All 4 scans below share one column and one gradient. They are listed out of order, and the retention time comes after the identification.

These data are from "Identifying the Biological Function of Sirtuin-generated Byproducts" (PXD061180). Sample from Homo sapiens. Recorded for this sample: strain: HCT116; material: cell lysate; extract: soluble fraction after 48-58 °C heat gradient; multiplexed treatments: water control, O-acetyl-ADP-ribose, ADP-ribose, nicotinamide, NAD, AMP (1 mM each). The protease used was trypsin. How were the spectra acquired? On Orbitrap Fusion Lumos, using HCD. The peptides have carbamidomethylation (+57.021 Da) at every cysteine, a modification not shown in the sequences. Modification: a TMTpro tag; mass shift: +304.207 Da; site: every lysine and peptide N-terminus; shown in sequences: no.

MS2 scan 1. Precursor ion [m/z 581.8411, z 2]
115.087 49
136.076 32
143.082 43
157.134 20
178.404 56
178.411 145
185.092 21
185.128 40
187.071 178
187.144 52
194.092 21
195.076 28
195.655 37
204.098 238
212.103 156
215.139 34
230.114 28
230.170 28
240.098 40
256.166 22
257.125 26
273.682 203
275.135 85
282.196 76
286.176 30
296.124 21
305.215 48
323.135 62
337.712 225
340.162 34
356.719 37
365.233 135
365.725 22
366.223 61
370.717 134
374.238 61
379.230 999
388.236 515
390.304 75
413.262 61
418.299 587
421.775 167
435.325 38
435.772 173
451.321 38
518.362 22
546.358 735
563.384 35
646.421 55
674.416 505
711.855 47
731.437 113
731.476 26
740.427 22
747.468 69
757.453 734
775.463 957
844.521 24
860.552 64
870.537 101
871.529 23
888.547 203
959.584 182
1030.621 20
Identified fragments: y2 +AN = 204.098, y3 +A = 275.135, b1 +I = 418.299, b2 +Q = 546.358, b3 +Q = 674.416, b4 +T = 775.463, b5 +I = 888.547, b6 +A = 959.584, b7 +A = 1030.621, y2-NH3 = 187.071, y3-H2O = 257.125, b4-H2O = 757.453, b5-H2O = 870.537, b5-NH3 = 871.529, a1 = 390.304, a2 = 518.362, a3 = 646.421, a4 = 747.468, a5 = 860.552, int AA-CO = 115.087, int AA = 143.082, int IA-CO = 157.134, int IA = 185.128, int TI-CO = 187.144, int QT-H2O = 212.103, int TI = 215.139, int QT = 230.114, int IAA = 256.166, int TIA = 286.176, cleaved tag = 305.215
Candidate: IQQTIAAN
Probability: 0.99
Elution time: 21.7 minutes

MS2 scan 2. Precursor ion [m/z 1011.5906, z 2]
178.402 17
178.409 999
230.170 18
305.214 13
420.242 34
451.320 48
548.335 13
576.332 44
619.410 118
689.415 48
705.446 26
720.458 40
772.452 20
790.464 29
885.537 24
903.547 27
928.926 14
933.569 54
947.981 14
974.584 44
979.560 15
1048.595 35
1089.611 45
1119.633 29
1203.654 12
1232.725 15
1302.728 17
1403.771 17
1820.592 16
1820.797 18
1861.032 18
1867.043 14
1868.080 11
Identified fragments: y1 +K = 451.320, y3 +PA = 619.410, y4 +T = 720.458, y6 +NV = 933.569, y7 +N(deam) = 1048.595, y8 +A = 1119.633, y9 +L = 1232.725, b1 +D = 420.242, b3 +GV = 576.332, b4 +L = 689.415, b5 +T = 790.464, b6 +L = 903.547, b7 +A = 974.584, b8 +N(deam) = 1089.611, b9 +N = 1203.654, b10 +V = 1302.728, b11 +T = 1403.771, b5-H2O = 772.452, b6-H2O = 885.537, a3 = 548.335, cleaved tag = 305.214
Candidate: DGVLTLAN(deam)NVTPAK
Probability: 0.99
Elution time: 53.6 minutes

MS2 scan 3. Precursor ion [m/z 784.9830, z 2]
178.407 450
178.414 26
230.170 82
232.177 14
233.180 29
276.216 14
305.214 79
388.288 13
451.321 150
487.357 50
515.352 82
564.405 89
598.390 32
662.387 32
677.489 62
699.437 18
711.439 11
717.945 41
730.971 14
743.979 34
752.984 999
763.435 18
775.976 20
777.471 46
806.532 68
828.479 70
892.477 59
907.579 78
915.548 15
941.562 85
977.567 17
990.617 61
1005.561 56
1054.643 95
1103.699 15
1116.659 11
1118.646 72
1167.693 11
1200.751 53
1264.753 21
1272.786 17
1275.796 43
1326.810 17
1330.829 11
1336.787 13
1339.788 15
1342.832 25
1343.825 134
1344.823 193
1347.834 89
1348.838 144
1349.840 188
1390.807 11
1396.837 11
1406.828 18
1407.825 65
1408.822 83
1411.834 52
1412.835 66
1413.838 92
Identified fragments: y1 +K = 451.321, y2 +L = 564.405, y3 +L = 677.489, y4 +E = 806.532, y5 +T = 907.579, y7 +LM(ox) = 1167.693, b2 +PL = 515.352, b3 +M(ox) = 662.387, b4 +T = 763.435, b5 +E = 892.477, b6 +L = 1005.561, b7 +L = 1118.646, y6-CH4SO = 990.617, y7-CH4SO = 1103.699, b3-CH4SO = 598.390, b4-CH4SO = 699.437, b5-CH4SO = 828.479, b6-CH4SO = 941.562, b7-CH4SO = 1054.643, a2 = 487.357, a6 = 977.567, precursor-CH4SO 2+ = 752.984, precursor-H2O 2+ = 775.976, cleaved tag = 305.214
Candidate: PLM(ox)TELLK
Probability: 0.99
Elution time: 57.6 minutes

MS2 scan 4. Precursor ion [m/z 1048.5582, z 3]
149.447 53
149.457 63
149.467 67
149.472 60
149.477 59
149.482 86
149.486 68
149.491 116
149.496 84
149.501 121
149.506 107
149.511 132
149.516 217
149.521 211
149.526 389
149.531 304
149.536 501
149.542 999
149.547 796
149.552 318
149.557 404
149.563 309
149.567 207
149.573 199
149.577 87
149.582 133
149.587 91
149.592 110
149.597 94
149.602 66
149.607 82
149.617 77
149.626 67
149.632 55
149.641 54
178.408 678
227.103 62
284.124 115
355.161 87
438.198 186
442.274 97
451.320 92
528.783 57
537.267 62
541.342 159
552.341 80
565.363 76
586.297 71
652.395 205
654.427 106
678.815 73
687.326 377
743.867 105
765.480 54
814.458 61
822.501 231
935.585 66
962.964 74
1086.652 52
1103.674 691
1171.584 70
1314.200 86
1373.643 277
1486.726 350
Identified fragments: y1 +K = 451.320, y2 +N = 565.363, y3 +S = 652.395, y4 +L = 765.480, y5 +G = 822.501, y6 +L = 935.585, y8 +PA = 1103.674, y8 2+ = 552.341, b1 +H = 442.274, b2 +V = 541.342, b3 +L = 654.427, b4 +C = 814.458, b6 2+ +NQ = 528.783, b7 +D = 1171.584, b7 2+ = 586.297, b9 +SD = 1373.643, b9 2+ = 687.326, b10 +L = 1486.726, b10 2+ = 743.867, y8-NH3 = 1086.652, b9-NH3 2+ = 678.815, b15-NH3 2+ = 962.964, int PEG = 284.124, int PEGA = 355.161
Candidate: HVLCNQDSDLPEGATVPALGLSNK
Probability: 0.99
Elution time: 60.6 minutes